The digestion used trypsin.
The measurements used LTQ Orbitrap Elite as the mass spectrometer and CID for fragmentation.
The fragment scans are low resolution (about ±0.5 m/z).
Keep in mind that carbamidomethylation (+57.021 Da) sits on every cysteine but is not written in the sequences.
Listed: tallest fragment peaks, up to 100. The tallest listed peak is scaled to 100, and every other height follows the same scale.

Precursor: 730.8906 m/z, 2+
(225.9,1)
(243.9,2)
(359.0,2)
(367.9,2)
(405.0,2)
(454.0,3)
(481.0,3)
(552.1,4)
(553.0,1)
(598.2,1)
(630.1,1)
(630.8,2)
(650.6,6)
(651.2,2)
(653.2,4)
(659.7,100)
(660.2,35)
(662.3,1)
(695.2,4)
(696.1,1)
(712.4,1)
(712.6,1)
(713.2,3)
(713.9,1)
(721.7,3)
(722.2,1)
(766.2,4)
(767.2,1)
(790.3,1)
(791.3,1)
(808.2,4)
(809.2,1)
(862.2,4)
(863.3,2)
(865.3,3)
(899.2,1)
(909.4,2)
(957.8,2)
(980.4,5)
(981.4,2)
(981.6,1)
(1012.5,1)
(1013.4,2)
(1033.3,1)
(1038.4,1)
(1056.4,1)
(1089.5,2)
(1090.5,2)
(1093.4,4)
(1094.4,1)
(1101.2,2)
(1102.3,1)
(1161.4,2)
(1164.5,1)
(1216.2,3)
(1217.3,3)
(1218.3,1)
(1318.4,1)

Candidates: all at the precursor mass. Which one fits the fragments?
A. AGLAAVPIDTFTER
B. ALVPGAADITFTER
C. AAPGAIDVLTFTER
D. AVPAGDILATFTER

AAPGAIDVLTFTER, choice C.

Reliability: 99%
Fragment ions:
- y3 +TER, 405.0
- y4 +F, 552.1
- y5 +T, 653.2
- y6 +L, 766.2
- y7 +V, 865.3
- y8 +D, 980.4
- y9 +I, 1093.4
- y12^2 +PGA, 659.7
- b5, 367.9
- b6 +I, 481.0
- b8 +DV, 695.2
- b9 +L, 808.2
- b10 +T, 909.4
- b11 +F, 1056.4
- y12-18^2, 650.6
- prec-18^2, 721.7
- y4 13C, 553.0
- b8 13C, 696.1
- y6 13C, 767.2
- b9 13C, 809.2
- y8 13C, 981.4
- y9 13C, 1094.4